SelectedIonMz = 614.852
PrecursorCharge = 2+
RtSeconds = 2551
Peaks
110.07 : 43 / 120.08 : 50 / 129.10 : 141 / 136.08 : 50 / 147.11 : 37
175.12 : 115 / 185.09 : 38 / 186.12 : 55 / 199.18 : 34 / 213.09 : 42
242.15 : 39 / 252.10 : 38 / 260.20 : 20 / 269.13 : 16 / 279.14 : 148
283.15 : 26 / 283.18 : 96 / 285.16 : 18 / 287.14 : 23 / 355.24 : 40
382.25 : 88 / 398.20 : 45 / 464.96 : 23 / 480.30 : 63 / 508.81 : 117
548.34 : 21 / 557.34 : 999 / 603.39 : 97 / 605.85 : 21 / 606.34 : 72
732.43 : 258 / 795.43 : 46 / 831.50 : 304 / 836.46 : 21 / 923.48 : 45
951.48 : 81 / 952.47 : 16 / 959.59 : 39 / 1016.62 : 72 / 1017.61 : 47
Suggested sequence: DPGKVETLTIR
Conf.: 99%
Next best: none in contention
Mods: none
Calculated monoisotopic mass: 1227.6823 Da
Bonds covered: 7 of 10
Source protein: Toll-like receptor 2 (TLR2, O60603)
Organism: Homo sapiens
Neutral mass: 1227.689 Da
Residues whose order the peaks leave open: T7-I10
Ions assigned:
  175.12 y1+
  603.39 y5+
  732.43 y6+
  831.50 y7+
  959.59 y8+
  480.30 y8++
  1016.62 y9+
  508.81 y9++
  557.34 y10++
  213.09 b2+
  398.20 b4+
  548.34 y10-H2O++
  252.10 b3-H2O+
  185.09 a2+
  605.85 parent-H2O++
  606.34 parent-NH3++
  186.12 int. GK
  283.18 int. PGK
  382.25 int. PGKV

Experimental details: Source species: Homo sapiens. Acquired with HCD fragmentation.